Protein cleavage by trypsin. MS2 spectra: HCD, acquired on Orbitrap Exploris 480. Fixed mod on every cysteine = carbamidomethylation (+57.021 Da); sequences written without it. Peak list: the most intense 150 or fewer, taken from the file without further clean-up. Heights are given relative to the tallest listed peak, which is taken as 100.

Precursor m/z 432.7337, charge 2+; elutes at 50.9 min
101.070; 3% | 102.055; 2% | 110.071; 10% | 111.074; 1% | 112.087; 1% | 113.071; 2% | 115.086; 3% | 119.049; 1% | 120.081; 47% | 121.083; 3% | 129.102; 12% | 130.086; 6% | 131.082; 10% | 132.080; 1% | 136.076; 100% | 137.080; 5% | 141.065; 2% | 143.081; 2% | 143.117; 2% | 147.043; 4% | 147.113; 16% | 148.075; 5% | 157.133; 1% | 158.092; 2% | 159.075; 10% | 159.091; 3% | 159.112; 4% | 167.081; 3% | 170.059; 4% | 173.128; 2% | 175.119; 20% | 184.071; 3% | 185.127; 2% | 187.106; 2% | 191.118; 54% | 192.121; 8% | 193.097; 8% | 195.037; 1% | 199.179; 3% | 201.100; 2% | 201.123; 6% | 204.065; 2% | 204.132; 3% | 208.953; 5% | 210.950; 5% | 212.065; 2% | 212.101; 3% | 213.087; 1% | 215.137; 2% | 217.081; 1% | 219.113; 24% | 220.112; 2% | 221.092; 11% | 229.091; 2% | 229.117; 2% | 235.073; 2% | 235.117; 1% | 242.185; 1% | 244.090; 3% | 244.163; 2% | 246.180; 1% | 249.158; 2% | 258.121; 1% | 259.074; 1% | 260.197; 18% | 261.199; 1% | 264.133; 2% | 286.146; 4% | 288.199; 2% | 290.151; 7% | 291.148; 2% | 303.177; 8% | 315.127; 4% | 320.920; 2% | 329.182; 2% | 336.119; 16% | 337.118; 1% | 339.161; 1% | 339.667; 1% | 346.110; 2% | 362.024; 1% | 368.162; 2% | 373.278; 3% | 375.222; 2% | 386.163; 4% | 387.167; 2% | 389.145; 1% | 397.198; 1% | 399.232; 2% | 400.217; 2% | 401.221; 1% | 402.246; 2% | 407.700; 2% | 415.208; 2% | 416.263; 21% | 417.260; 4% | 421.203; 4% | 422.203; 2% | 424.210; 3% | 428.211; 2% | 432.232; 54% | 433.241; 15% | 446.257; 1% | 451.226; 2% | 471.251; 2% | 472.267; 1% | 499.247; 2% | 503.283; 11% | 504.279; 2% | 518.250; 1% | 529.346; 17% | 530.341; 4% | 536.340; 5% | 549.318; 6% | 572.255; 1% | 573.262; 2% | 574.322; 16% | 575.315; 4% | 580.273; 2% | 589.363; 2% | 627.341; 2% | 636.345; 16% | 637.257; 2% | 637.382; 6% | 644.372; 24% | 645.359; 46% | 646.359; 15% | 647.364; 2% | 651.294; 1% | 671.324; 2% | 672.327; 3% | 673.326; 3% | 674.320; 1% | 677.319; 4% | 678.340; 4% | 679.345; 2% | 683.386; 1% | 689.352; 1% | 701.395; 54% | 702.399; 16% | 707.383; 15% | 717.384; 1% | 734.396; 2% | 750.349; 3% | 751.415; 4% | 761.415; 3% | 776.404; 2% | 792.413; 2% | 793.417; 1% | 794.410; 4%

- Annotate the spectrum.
  y1 (175.12), y2 (303.18), y3 (416.26), y4 (529.35), y5 (644.37), y6 (701.40), b2 (221.09), b3 (336.12), y1-NH3 (158.09), y3-NH3 (399.23), y5-NH3 (627.34), y6-H2O (683.39), a2 (193.10), Imm-Q (101.07), Imm-R-NH3 (112.09), Imm-Y (136.08), Imm-Y 13C (137.08), y6 13C (702.40)

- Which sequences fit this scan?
  - YGDIIQR - 99%
Another precursor seems to contribute: AFAAGADLK (2+, m/z 432.24): y1 (147.11), b2 (219.11), y2 (260.20), b3 (290.15), y3 (375.22), y4 (446.26), y5 (503.28), y6 (574.32), y7 (645.36)